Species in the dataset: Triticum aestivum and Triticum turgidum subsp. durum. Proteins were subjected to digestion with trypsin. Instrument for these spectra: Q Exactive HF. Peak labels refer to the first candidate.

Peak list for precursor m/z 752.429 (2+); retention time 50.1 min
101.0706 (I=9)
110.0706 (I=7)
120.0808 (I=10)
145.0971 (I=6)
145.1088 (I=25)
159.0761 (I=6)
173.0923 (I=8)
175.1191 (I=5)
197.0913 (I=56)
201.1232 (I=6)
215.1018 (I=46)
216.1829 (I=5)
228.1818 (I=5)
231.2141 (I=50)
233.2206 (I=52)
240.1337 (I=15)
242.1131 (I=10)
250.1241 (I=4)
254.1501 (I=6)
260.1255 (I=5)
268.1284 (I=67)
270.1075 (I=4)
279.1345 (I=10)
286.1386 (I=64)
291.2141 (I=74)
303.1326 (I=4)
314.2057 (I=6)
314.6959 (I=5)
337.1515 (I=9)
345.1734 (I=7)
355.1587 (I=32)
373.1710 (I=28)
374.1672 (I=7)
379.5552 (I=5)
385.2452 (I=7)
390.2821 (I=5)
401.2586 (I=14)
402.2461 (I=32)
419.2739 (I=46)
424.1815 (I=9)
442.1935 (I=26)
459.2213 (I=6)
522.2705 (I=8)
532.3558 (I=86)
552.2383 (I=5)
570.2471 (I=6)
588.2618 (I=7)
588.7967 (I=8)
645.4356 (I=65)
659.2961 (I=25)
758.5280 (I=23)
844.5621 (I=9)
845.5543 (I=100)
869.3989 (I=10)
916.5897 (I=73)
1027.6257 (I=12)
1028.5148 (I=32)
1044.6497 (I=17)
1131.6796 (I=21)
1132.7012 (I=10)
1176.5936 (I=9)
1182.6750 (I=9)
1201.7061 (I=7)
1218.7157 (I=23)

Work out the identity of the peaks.
291.21: y1 +K[+144.1021], 419.27: y2 +Q, 532.36: y3 +L, 645.44: y4 +L, 758.53: y5 +L, 845.55: y6 +S, 916.59: y7 +A, 1044.65: y8 +Q, 1131.68: y9 +S, 1218.72: y10 +S, 215.10: b2 +[+42.0106]-AT, 286.14: b3 +A, 373.17: b4 +S, 588.26: b6 +SQ, 659.30: b7 +A, 401.26: y2-18, 402.25: y2-17, 1027.63: y8-17, 197.09: b2-18, 268.13: b3-18, 355.16: b4-18, 442.19: b5-18, 570.25: b6-18, 345.17: a4, 145.10: internal-TA-28, 159.08: internal-AS, 173.09: internal-TA, 201.12: internal-SL, 242.11: internal-TAS-18, 260.13: internal-TAS, 314.21: internal-SLL, 374.17: internal-ASSQ, 385.25: internal-ASLL, 101.07: imm(Q), 145.11: whole tag

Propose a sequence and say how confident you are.
[+42.0106]-ATASSQASLLLQK[+144.1021]
Probability correct: 0.99

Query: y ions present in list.
y1, y2, y3, y4, y5, y6, y7, y8, y9 and y10.